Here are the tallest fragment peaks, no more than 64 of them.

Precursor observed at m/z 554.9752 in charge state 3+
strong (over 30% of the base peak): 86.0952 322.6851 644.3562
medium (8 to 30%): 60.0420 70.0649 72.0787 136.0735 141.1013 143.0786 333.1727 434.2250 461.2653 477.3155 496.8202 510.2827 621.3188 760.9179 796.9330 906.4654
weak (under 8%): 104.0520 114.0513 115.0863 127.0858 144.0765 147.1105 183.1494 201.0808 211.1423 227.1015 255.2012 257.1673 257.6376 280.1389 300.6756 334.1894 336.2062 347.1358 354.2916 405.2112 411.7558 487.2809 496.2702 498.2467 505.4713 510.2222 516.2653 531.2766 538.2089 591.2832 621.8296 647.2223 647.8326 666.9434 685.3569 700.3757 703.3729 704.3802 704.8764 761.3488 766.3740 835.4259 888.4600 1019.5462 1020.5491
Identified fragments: 147.1105 = y1 +K, 333.1727 = y3 +AD, 434.2250 = y4 +T, 644.3562 = y6 +PI, 322.6851 = y6++, 591.2832 = y11++, 647.8326 = y12++ +L, 704.3802 = y13++ +I, 760.9179 = y14++ +L, 906.4654 = b9, 1019.5462 = b10 +I, 510.2827 = b10++, 888.4600 = b9-H2O, 115.0863 = a2, 183.1494 = internal IP-CO, 211.1423 = internal IP, 477.3155 = internal LILH, 70.0649 = immonium P, 86.0952 = immonium L/I, 704.8764 = y13++ iso1, 1020.5491 = b10 iso1
ID: AALILHDDGIPITADK
Est. probability: 99%
Next best: none in contention
Modifications: none
Chemical formula: C74H123N19O24
Calculated monoisotopic mass: 1661.8988 Da
Precursor error: +3.0 ppm
Intensity explained: 54%
Order taken from the database: H6-G9, P11-I12, A14-D15

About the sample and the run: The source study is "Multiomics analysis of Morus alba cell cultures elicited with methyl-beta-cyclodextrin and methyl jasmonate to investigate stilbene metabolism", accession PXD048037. The sample was sourced from Morus alba. The sample was digested using trypsin. Fragmentation was carried out by CID, with 6550 iFunnel Q-TOF LC/MS as the instrument.